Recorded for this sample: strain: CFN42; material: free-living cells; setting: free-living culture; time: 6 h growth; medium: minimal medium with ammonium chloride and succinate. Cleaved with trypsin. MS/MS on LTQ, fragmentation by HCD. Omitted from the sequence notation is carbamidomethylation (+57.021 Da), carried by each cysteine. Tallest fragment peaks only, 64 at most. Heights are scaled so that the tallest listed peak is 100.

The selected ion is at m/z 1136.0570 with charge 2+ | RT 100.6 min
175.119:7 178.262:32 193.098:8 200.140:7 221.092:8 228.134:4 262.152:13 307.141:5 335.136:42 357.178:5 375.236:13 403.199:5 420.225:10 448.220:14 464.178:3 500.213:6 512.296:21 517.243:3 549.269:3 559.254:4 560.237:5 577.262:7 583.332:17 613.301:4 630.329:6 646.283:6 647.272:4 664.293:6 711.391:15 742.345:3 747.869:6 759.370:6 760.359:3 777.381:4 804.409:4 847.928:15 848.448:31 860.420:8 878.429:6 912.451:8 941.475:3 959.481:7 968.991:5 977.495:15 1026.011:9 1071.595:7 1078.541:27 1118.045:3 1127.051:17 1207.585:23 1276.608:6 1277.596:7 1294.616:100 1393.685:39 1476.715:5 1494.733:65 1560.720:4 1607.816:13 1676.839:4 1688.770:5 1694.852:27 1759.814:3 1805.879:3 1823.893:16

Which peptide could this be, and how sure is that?
GYNIESLTVSETEHQAHLSR (high)

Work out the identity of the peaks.
y1+ 175.119, y2+ 262.152, y3+ 375.236, y4+ 512.296, y5+ 583.332, y6+ 711.391, y7+ 848.448, y9+ 1078.541, y10+ 1207.585, y12+ 1393.685, y13+ 1494.733, y13++ 747.869, y14+ 1607.816, y14++ 804.409, y15+ 1694.852, y15++ 847.928, y16+ 1823.893, y16++ 912.451, y17++ 968.991, y18++ 1026.011, b2+ 221.092, b3+ 335.136, b4+ 448.220, b5+ 577.262, b6+ 664.293, b7+ 777.381, b8+ 878.429, b9+ 977.495, b12+ 1294.616, b14+ 1560.720, b15+ 1688.770, b16+ 1759.814, y13-H2O+ 1476.715, y15-H2O+ 1676.839, y16-H2O+ 1805.879, b5-H2O+ 559.254, b5-NH3+ 560.237, b6-H2O+ 646.283, b6-NH3+ 647.272, b7-H2O+ 759.370, b7-NH3+ 760.359, b8-H2O+ 860.420, b9-H2O+ 959.481, b12-H2O+ 1276.608, b12-NH3+ 1277.596, a2+ 193.098, a3+ 307.141, a4+ 420.225, a5+ 549.269, prec-H2O++ 1127.051, internal NI-CO 200.140, internal NI 228.134, internal NIE 357.178

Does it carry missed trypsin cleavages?
Count: 0.